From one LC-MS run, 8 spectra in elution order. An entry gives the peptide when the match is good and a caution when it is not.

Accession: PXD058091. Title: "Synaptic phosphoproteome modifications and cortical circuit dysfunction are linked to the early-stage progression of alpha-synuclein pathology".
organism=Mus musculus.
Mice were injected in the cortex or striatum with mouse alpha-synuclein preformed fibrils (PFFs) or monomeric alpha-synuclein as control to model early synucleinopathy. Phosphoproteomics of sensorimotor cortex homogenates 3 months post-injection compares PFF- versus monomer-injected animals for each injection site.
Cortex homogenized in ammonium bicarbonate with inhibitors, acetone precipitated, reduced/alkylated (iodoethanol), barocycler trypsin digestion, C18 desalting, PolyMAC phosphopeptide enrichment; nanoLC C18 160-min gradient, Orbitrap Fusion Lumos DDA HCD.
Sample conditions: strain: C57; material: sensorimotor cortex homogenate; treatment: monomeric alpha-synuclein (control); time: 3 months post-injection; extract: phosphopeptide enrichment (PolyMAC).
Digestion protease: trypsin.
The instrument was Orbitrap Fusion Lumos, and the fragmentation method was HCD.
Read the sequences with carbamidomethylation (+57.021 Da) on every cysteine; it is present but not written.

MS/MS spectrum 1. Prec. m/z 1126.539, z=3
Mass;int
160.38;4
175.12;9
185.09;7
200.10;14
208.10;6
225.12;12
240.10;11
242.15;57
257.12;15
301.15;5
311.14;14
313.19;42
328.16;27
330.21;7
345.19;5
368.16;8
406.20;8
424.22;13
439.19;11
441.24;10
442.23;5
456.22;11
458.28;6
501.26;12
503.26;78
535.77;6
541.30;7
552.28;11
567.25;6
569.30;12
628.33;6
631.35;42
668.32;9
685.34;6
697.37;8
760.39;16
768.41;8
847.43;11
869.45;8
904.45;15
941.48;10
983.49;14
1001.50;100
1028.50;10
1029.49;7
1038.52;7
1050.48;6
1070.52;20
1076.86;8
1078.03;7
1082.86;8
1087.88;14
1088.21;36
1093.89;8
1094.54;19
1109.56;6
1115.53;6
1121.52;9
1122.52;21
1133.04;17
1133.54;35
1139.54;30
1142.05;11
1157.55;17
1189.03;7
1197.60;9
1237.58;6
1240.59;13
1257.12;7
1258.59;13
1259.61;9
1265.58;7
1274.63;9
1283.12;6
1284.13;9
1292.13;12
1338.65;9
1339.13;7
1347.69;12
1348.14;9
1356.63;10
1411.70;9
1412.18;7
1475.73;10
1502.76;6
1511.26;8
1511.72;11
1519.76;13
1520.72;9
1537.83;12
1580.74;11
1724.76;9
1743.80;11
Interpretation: IQAQQQATKPSKEVSGPNETSS[Phospho]PGSEKPSGSR
Estimated confidence: 98%
Alternative assignments: -
PTMs: phosphorylation on S22
Matched intensity: 55%
Bonds covered: 16 of 31
Protein match: SRC kinase signaling inhibitor 1 (Srcin1, Q9QWI6)
Residues: 1201-1232
Stretches of unproven order: I1-Q2, K9-V14, S15-S22, S29-S31
Identified fragments: 175.12 y1+ +R, 406.20 y4+ +SGS, 503.26 y5+ +P, 631.35 y6+ +K, 760.39 y7+ +E, 847.43 y8+ +S, 424.22 y8++, 904.45 y9+ +G, 1001.50 y10+ +P, 501.26 y10++, 242.15 b2+ +IQ, 313.19 b3+ +A, 441.24 b4+ +Q, 569.30 b5+ +Q, 697.37 b6+ +Q, 768.41 b7+ +A, 869.45 b8+ +T, 1537.83 b14+, 1237.58 b23++, 983.49 y10-H2O+, 1070.52 y11-H3PO4+, 535.77 y11-H3PO4++, 1157.55 y12-H3PO4+, 1258.59 y13-H3PO4+, 1142.05 y23-H3PO4++, 1292.13 y26-H3PO4++, 1519.76 y30-H3PO4++, 225.12 b2-NH3+, 552.28 b5-NH3+, 1093.89 parent-H3PO4+++, 185.09 int PS, 200.10 int QA, 257.12 int QQ, 301.15 int QAT, 328.16 int QAQ, 456.22 int QAQQ, 541.30 int PSKEV, 628.33 int PSKEVS

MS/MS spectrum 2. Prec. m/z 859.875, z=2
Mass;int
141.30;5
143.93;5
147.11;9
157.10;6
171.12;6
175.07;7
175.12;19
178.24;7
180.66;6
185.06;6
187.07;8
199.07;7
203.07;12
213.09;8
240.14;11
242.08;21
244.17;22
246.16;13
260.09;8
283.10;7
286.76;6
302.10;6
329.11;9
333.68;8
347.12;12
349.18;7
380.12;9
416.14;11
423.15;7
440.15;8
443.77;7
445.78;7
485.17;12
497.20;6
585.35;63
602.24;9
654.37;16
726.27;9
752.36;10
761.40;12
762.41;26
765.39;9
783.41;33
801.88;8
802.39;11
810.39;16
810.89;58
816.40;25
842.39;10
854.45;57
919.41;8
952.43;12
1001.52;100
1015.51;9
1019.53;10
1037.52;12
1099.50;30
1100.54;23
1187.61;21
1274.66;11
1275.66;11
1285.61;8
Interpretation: DSGSSSVFAES[Phospho]PGGKAR
Estimated confidence: 99%
Alternative assignments: -
PTMs: phosphorylation on S11
Matched intensity: 58%
Bonds covered: 8 of 16
Protein match: SRC kinase signaling inhibitor 1 (Srcin1, Q9QWI6)
Residues: 578-594
Stretches of unproven order: D1-S2, S5-V7, A9-S11, P12-K15
Identified fragments: 175.12 y1+ +R, 246.16 y2+ +A, 585.35 y6+, 952.43 y9+ +AES[Phospho], 1099.50 y10+ +F, 203.07 b2+ +DS, 260.09 b3+ +G, 347.12 b4+ +S, 654.37 y7-H3PO4+, 783.41 y8-H3PO4+, 854.45 y9-H3PO4+, 1001.52 y10-H3PO4+, 1187.61 y12-H3PO4+, 1274.66 y13-H3PO4+, 185.06 b2-H2O+, 242.08 b3-H2O+, 329.11 b4-H2O+, 416.14 b5-H2O+, 602.24 b7-H2O+, 175.07 a2+, 810.89 parent-H3PO4++, 1275.66 y13-H3PO4+ iso1

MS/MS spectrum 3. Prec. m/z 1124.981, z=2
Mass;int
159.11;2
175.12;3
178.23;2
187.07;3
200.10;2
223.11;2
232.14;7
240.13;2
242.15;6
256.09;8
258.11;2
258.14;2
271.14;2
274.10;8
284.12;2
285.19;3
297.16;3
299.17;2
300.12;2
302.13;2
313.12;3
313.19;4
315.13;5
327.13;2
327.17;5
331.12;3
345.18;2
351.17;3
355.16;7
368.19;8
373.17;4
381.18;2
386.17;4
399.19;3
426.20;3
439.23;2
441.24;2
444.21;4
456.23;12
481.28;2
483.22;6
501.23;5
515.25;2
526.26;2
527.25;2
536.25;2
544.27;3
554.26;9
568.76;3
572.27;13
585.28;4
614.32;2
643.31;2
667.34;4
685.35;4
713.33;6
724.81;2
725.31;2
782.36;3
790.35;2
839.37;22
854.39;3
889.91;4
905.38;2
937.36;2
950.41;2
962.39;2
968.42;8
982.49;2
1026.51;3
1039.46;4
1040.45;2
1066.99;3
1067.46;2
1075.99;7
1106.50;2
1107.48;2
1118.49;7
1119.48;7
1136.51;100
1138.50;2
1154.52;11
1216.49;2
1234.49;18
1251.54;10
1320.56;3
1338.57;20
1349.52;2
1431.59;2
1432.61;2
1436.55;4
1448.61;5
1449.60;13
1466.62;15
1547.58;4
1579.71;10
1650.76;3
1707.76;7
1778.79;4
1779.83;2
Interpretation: ADSVAGAIQSDPAEGS[Phospho]QESHGR
Estimated confidence: 99%
Alternative assignments: -
PTMs: phosphorylation on S16
Matched intensity: 73%
Bonds covered: 16 of 21
Protein match: Receptor-type tyrosine-protein phosphatase N2 (Ptprn2, P80560)
Residues: 324-345
Stretches of unproven order: A1-D2, P12-E14, G15-S16, S19-H20
Identified fragments: 175.12 y1+ +R, 232.14 y2+ +G, 456.23 y4+ +SH, 585.28 y5+ +E, 713.33 y6+ +Q, 937.36 y8+ +GS[Phospho], 1234.49 y11+ +PAE, 1349.52 y12+ +D, 1436.55 y13+ +S, 187.07 b2+ +AD, 274.10 b3+ +S, 373.17 b4+ +V, 444.21 b5+ +A, 501.23 b6+ +G, 572.27 b7+ +A, 685.35 b8+ +I, 782.36 y7-H3PO4+, 839.37 y8-H3PO4+, 968.42 y9-H3PO4+, 1039.46 y10-H3PO4+, 1136.51 y11-H3PO4+, 1216.49 y11-H2O+, 568.76 y11-H3PO4++, 1251.54 y12-H3PO4+, 1338.57 y13-H3PO4+, 1466.62 y14-H3PO4+, 1547.58 y14-NH3+, 1579.71 y15-H3PO4+, 1650.76 y16-H3PO4+, 1707.76 y17-H3PO4+, 854.39 y17-H3PO4++, 889.91 y18-H3PO4++, 256.09 b3-H2O+, 355.16 b4-H2O+, 426.20 b5-H2O+, 483.22 b6-H2O+, 554.26 b7-H2O+, 667.34 b8-H2O+, 345.18 a4+, 544.27 a7+, 1075.99 parent-H3PO4++, 200.10 int AGA, 240.13 int SVA-H2O, 242.15 int IQ, 258.11 int QE, 258.14 int SVA, 284.12 int DPA, 299.17 int VAGA, 300.12 int SDP, 302.13 int DSV, 313.12 int QSD-H2O, 313.19 int AIQ, 331.12 int QSD

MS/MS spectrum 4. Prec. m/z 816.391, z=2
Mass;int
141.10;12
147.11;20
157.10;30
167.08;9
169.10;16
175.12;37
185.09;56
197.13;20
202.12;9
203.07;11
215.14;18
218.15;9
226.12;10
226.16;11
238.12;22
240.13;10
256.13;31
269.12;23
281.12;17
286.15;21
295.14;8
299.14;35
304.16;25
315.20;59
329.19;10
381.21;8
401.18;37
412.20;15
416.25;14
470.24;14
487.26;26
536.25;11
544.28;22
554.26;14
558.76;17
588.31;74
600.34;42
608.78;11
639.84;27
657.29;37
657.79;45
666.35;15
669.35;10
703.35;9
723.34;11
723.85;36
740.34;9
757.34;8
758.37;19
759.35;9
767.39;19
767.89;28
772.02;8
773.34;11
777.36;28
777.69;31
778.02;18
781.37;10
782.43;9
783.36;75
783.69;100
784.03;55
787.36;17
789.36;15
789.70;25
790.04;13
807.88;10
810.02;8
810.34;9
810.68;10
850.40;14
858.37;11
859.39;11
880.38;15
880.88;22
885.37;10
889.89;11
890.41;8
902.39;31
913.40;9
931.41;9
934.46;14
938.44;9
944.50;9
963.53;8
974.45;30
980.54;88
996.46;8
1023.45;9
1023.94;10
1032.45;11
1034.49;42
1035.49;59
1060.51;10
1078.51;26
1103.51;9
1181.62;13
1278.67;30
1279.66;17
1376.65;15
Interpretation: SPAPSNPTLS[Phospho]PSTPAK
Estimated confidence: 95%
Alternative assignments: -
PTMs: phosphorylation on S10
Matched intensity: 30%
Bonds covered: 8 of 15
Protein match: Myb-binding protein 1A (Mybbp1a, Q7TPV4)
Residues: 1244-1259
Stretches of unproven order: S1-P2, P4-N6, P7-S10, P11-S12
Identified fragments: 147.11 y1+ +K, 218.15 y2+ +A, 315.20 y3+ +P, 416.25 y4+ +T, 600.34 y6+ +PS, 1078.51 y10+, 1376.65 y13+ +PSN, 185.09 b2+ +SP, 256.13 b3+ +A, 554.26 b6+ +PSN, 669.35 y7-H3PO4+, 980.54 y10-H3PO4+, 1060.51 y10-H2O+, 1181.62 y12-H3PO4+, 1278.67 y13-H3PO4+, 639.84 y13-H3PO4++, 167.08 b2-H2O+, 238.12 b3-H2O+, 536.25 b6-H2O+, 934.46 b10-H3PO4+, 157.10 a2+, 767.39 parent-H3PO4++, 807.88 parent-NH3++, 281.12 int PSN-H2O, 299.14 int PSN

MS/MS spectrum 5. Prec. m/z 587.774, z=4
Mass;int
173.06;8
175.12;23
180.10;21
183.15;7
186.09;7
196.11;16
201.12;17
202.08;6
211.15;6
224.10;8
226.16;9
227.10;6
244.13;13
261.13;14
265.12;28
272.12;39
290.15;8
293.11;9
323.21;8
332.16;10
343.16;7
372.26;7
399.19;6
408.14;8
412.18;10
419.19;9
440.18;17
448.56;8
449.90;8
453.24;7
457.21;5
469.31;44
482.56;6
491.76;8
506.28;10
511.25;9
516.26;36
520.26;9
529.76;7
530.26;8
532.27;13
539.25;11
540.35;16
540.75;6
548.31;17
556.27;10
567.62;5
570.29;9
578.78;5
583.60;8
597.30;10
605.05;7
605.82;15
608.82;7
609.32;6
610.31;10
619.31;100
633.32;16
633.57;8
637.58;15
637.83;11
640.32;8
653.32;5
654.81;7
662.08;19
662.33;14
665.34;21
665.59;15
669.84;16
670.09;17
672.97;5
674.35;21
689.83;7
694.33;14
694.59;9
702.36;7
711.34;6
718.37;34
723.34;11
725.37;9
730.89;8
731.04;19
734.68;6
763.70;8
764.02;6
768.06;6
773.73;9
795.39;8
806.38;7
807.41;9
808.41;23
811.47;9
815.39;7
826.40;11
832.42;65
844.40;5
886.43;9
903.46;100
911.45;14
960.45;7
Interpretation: IM[Oxidation]APPERDMS[Phospho]PSEGDVAPPKK
Estimated confidence: 70%
Alternative assignments: IM[Oxidation]APPERDMSPS[Phospho]EGDVAPPKK, 20%
Localization is not certain.
Protein match: Capping protein inhibiting regulator of actin like (Cracdl, E9Q3M9)
Residues: 561-581
Identified fragments (best match): 372.26 y3+ +PKK, 469.31 y4+ +P, 540.35 y5+ +A, 811.47 y8+ +GDV, 672.97 y18+++, 261.13 b2+ +IM[Oxidation], 332.16 b3+ +A, 911.45 y17-H3PO4++
Probable co-eluting peptide: DGVANVSIEDR [z=2] - 173.06 b2+, 175.12 y1+, 272.12 b3+, 290.15 y2+, 343.16 b4+, 419.19 y3+, 457.21 b5+, 532.27 y4+, 556.27 b6+, 619.31 y5+, 718.37 y6+, 832.42 y7+, 903.46 y8+

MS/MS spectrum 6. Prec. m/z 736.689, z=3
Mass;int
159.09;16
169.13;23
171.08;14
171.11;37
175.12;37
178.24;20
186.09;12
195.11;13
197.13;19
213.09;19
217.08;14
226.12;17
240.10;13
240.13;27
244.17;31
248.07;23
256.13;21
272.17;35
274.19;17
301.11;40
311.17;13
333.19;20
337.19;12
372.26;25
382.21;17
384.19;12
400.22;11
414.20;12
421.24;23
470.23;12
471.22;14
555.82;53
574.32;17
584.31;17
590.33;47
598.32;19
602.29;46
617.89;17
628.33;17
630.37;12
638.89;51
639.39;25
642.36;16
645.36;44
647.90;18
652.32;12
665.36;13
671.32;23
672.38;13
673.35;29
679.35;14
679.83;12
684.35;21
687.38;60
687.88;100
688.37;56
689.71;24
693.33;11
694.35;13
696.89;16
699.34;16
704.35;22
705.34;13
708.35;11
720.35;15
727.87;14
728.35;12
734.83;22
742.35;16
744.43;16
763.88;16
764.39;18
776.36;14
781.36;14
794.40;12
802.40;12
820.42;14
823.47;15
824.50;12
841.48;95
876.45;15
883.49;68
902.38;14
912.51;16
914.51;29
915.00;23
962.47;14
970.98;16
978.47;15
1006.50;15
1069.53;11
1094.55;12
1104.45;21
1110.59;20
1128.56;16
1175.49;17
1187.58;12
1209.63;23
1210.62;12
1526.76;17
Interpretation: VADGQISTEVS[Phospho]EAPVASDKPK
Estimated confidence: 90%
Alternative assignments: VADGQIS[Phospho]TEVSEAPVASDKPK, 5%
Localization is not certain.
PTMs: phosphorylation on S11
Matched intensity: 22%
Bonds covered: 10 of 20
Stretches of unproven order: V1-A2, D3-Q5, S7-E12, S17-D18, P20-K21
Identified fragments (best match): 244.17 y2+ +PK, 372.26 y3+ +K, 574.32 y5+ +SD, 645.36 y6+ +A, 744.43 y7+ +V, 841.48 y8+ +P, 421.24 y8++, 912.51 y9+ +A, 171.11 b2+ +VA, 471.22 b5+ +DGQ, 584.31 b6+ +I, 628.33 y6-NH3+, 823.47 y8-H2O+, 1110.59 y11-H3PO4+, 1526.76 y15-H3PO4+, 763.88 y15-H3PO4++, 1069.53 b11-H3PO4+, 301.11 int DGQ, 414.20 int DGQI, 470.23 int PVASD

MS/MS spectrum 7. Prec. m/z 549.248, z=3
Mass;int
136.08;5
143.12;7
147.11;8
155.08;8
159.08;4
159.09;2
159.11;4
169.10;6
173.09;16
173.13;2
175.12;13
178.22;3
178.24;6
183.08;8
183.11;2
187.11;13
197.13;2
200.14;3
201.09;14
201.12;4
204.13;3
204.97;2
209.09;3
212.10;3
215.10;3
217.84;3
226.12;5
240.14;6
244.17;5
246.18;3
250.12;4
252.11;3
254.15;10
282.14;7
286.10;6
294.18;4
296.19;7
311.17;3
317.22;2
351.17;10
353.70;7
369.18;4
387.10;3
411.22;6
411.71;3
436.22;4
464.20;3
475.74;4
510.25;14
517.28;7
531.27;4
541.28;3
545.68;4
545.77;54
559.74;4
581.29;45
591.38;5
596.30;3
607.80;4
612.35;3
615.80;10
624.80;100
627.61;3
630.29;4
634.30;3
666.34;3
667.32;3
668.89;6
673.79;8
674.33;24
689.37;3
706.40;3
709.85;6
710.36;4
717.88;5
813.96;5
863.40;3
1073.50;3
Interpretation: EAVSAAS[Phospho]EDDIFRR
Estimated confidence: 99%
Alternative assignments: -
PTMs: phosphorylation on S7
Matched intensity: 62%
Bonds covered: 7 of 13
Protein match: Voltage-dependent L-type calcium channel subunit alpha-1C (Cacna1c, Q01815)
Residues: 1685-1698
Stretches of unproven order: E1-A2, S4-S7, I11-R13
Identified fragments: 175.12 y1+ +R, 591.38 y4+ +IFR, 296.19 y4++, 706.40 y5+ +D, 353.70 y5++, 411.22 y6++ +D, 475.74 y7++ +E, 673.79 y11++, 201.09 b2+ +EA, 689.37 y5-NH3+, 510.25 y8-H3PO4++, 545.77 y9-H3PO4++, 581.29 y10-H3PO4++, 624.80 y11-H3PO4++, 674.33 y12-H3PO4++, 709.85 y13-H3PO4++, 183.08 b2-H2O+, 282.14 b3-H2O+, 369.18 b4-H2O+, 173.09 a2+, 159.08 int SA, 159.11 int VS-CO, 169.10 int VS-H2O, 187.11 int VS

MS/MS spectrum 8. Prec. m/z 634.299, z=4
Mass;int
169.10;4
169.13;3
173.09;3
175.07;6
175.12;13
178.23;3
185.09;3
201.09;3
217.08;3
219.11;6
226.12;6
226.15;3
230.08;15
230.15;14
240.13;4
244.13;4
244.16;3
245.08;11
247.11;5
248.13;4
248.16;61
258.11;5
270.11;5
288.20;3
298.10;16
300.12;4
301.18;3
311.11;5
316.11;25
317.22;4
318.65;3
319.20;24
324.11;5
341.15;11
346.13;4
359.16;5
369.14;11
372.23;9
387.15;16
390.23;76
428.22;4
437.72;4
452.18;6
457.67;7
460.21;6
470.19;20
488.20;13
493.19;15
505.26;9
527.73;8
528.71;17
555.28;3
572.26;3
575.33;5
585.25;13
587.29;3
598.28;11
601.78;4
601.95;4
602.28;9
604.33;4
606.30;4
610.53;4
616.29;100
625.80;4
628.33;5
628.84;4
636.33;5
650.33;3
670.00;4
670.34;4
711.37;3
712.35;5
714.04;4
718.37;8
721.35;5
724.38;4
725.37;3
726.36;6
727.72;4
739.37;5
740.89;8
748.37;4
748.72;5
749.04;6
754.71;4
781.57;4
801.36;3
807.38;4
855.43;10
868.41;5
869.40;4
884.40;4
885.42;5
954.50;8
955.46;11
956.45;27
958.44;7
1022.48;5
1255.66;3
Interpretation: SSSS[Phospho]VHLM[Oxidation]EPQTTVVHNATDGIK
Estimated confidence: 45%
Alternative assignments: SSS[Phospho]SVHLM[Oxidation]EPQTTVVHNATDGIK, 30%; S[Phospho]SSSVHLM[Oxidation]EPQTTVVHNATDGIK, 10%
Localization is not certain.
Protein match: Calcium/calmodulin-dependent protein kinase II gamma (Camk2g, A0A286YCB8)
Residues: 161-183
Identified fragments (best match): 317.22 y3+ +GIK, 604.33 y6+ +ATD, 718.37 y7+ +N, 855.43 y8+ +H, 428.22 y8++, 954.50 y9+ +V, 1255.66 y12+ +TTV, 628.33 y12++, 740.89 y14++ +PQ, 175.07 b2+ +SS, 324.11 b6-H2O++